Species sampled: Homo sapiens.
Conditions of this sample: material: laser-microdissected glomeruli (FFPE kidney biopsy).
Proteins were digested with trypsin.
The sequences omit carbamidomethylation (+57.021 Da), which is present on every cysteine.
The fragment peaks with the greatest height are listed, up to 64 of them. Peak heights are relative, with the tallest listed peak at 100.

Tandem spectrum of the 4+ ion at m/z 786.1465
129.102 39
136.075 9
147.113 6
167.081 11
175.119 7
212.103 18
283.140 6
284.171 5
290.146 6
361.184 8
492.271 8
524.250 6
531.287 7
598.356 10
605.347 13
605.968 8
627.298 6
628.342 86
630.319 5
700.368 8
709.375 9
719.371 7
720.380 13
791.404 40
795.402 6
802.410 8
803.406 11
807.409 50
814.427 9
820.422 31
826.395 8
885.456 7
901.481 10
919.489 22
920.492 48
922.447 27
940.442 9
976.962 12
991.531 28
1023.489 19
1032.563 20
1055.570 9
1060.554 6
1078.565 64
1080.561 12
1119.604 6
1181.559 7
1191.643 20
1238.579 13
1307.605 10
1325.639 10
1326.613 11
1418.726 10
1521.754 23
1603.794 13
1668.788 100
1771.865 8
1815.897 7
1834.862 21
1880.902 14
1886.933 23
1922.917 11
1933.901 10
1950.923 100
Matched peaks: y1 = 147.113 | y2 = 284.171 | y4 = 492.271 | y5 = 605.347 | y6 = 720.380 | y7 = 807.409 | y8 = 920.492 | y9 = 991.531 | y10 = 1078.565 | y11 = 1191.643 | b6 = 598.356 | b8 = 814.427 | b9 = 885.456 | b11 = 1055.570 | b15 = 1521.754 | b16 = 1668.788 | b18^2 = 940.442 | b18^3 = 627.298 | b19 = 1950.923 | b26^2 = 1325.639 | y1-H2O = 129.102 | y10-H2O = 1060.554 | y15-NH3 = 1603.794 | b19-NH3 = 1933.901 | b20-H2O^2 = 1023.489 | a19 = 1922.917 | int(PN) = 212.103 | int(PNA) = 283.140
Top candidate: KVADALTN(+0.98)AVAHVDDM(+15.99)PNALSALSDLHAHK
Reliability: 80%
Close rivals: KVADALTN(+0.98)AVAHVDDMP(+15.99)NALSALSDLHAHK, probability 15%
Too few site-determining ions to place the modification firmly.
From protein: Hemoglobin subunit alpha (HBA1, P69905); Location: 62-91